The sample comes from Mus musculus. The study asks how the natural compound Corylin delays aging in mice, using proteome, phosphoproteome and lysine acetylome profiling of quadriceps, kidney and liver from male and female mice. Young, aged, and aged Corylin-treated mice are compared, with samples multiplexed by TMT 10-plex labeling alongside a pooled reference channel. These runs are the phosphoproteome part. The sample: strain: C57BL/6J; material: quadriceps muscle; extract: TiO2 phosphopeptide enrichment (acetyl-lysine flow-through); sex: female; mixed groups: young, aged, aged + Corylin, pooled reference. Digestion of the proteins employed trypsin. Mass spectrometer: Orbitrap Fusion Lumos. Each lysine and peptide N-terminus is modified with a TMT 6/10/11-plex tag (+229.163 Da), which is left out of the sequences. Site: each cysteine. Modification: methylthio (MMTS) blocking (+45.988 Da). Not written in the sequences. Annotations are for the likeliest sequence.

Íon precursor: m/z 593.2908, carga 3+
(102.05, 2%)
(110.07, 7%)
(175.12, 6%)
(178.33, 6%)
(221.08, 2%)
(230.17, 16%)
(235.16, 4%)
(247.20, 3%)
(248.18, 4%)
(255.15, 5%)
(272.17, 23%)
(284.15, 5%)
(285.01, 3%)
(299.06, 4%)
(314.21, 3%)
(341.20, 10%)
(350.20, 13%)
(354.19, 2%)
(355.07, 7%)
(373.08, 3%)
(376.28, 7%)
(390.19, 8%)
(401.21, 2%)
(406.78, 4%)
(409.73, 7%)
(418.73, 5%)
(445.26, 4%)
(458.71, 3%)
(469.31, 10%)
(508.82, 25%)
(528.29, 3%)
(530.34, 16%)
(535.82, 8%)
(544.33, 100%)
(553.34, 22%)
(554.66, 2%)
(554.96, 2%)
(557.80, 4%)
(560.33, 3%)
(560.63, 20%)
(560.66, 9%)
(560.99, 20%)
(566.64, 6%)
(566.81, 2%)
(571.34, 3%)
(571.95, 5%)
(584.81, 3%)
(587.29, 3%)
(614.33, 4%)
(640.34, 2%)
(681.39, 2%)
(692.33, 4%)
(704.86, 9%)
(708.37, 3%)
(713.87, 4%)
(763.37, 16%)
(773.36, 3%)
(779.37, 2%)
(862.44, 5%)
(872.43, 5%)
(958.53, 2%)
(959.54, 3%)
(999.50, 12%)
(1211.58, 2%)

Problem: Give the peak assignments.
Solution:
ion	m/z
y1+ +R	175.12
y2+ +P	272.17
y3+ +E	401.21
y6+ +GSF	692.33
y7+ +A	763.37
y8+ +V	862.44
y9+ +H	999.50
y11+ +PD	1211.58
b2++ +RT[Phospho]	284.15
b4+ +PD	779.37
b4++	390.19
b5++ +H	458.71
y2-NH3+	255.15
b2-H3PO4+	469.31
b2-H3PO4++	235.16
b4-H3PO4+	681.39
b4-H3PO4++	341.20
b5-H3PO4++	409.73
b9-H3PO4++	566.81
b10-H3PO4++	640.34
b11-H3PO4++	704.86
parent-H3PO4+++	560.63
parent-H2O+++	587.29
immonium E	102.05
immonium H	110.07
intact tag	230.17

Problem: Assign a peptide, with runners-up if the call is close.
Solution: RT[Phospho]PDHVAGSFEPR [high]